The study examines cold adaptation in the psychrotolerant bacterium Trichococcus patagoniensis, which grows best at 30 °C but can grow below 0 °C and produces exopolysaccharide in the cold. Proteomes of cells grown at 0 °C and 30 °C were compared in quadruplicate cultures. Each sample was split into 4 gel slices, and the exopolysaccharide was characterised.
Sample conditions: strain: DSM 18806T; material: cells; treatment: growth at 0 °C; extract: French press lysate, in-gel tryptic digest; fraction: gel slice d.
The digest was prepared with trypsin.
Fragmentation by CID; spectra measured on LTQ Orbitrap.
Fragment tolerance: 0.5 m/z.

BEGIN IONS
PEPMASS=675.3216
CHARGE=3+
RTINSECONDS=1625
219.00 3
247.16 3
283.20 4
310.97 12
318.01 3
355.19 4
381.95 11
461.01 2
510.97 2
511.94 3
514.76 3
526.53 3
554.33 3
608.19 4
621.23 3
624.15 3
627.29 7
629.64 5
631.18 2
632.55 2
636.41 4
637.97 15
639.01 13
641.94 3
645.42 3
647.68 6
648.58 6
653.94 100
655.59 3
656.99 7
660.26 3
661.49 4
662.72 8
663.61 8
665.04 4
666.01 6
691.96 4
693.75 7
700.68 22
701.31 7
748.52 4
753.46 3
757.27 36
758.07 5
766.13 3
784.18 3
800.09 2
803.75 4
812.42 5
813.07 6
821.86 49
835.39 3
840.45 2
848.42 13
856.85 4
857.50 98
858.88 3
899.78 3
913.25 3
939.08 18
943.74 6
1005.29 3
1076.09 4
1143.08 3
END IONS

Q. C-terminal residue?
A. K = lysine.

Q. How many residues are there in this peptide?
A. Length: 18 residues.

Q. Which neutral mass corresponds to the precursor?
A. M = (m/z − 1.00728) × 3 = 2022.943 Da.

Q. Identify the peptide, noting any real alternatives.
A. M[+15.9949]YAEIFSGVEKDPADHAK, 99%

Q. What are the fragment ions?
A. b2 310.97; y3 355.19; b3 381.95; b4 510.97; b5 624.15; y6 637.97; b12²⁺ 693.75; y13²⁺ 700.68; y14²⁺ 757.27; y15²⁺ 821.86; b15²⁺ 835.39; y16-H2O²⁺ 848.42; y16²⁺ 857.50; y17²⁺ or b17²⁺ 939.08

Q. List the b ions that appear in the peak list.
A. b2, b3, b4, b5, b12 and b15.

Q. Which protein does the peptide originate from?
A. GTP cyclohydrolase 1 (folE, A0A2T5IQW0), residues 36 to 53.

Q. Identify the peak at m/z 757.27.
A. The m/z 757.27 peak is y14²⁺, meaning the last 14 residues (IFSGVEKDPADHAK), charge 2+.